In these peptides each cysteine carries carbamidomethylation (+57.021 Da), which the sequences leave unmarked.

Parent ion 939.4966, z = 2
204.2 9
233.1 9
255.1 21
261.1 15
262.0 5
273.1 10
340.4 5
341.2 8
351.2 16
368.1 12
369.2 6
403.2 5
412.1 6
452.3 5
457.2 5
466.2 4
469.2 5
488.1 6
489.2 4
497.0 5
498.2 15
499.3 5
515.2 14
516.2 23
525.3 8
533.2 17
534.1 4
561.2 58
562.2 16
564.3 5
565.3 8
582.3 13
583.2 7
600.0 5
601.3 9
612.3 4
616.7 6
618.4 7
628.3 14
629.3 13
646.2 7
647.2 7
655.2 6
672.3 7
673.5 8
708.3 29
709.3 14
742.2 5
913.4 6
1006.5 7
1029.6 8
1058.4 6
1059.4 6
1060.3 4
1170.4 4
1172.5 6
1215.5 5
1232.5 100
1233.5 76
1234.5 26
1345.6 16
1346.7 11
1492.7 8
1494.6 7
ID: NGTIM[+15.9949]IPENAIFPLFGK, very strong, 99%
PTMs: oxidation on M5
Molecular formula: C87H136N20O24S
Calculated mass: 1876.9757 Da
Intensity explained: 65%
Backbone bonds with an ion: 9 of 16
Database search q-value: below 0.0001
Protein's organism: Filifactor alocis
What each peak is: 204.2 (y2), 351.2 (y3), 561.2 (y5), 708.3 (y6), 1006.5 (y9), 1232.5 (y11), 616.7 (y11²⁺), 1345.6 (y12), 673.5 (y12²⁺), 1492.7 (y13), 273.1 (b3), 533.2 (b5), 646.2 (b6), 1170.4 (b11), 1215.5 (y11-NH3), 255.1 (b3-H2O), 368.1 (b4-H2O), 515.2 (b5-H2O), 516.2 (b5-NH3), 628.3 (b6-H2O), 618.4 (a6), 534.1 (b5 iso1), 562.2 (y5 iso1), 709.3 (y6 iso1), 1233.5 (y11 iso1), 1346.7 (y12 iso1)

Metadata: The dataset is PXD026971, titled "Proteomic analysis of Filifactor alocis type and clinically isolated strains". Organism of origin: Filifactor alocis. Recorded for this sample: material: cells; medium: fastidious anaerobe agar; time: 3 days; extract: tryptic digest (PreOmics iST). Digestion: trypsin. The fragmentation method was HCD, and the measurements were made on Orbitrap Fusion. Fragments were measured at unit resolution, so match them within 0.5 m/z.